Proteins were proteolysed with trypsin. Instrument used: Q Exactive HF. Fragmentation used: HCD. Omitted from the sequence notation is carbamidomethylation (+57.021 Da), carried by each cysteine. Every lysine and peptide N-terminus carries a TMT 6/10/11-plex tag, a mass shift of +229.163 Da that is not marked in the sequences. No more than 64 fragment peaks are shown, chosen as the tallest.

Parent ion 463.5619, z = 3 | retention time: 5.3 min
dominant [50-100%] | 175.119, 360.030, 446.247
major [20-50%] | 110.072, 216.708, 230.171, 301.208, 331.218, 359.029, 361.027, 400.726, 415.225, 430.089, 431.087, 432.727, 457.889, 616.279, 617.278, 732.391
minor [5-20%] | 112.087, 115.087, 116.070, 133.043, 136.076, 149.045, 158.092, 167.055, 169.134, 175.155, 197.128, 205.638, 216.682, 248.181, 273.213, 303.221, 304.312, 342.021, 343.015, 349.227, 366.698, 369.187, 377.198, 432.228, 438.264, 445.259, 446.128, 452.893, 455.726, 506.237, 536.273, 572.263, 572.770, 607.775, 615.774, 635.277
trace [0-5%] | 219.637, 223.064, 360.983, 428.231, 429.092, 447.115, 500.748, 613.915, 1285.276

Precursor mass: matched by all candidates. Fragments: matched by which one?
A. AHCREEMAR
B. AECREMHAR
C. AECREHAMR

The answer is A. Count of matched b and y ions: 9 for A, 4 for B and 4 for C.

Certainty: almost certain, 99%
What each peak is: 110.072 [imm. H] | 112.087 [imm. R-NH3] | 133.043 [imm. C(cam)] | 158.092 [y_1-NH3] | 175.119 [y_1] | 219.637 [b_2²⁺] | 230.171 [cleaved tag] | 273.213 [a_1] | 301.208 [b_1] | 369.187 [b_4-NH3²⁺] | 377.198 [y_3] | 438.264 [b_2] | 457.889 [p-NH3³⁺] | 506.237 [y_4] | 572.263 [b_7²⁺] | 607.775 [b_8²⁺] | 617.278 [y_5-H2O] | 635.277 [y_5]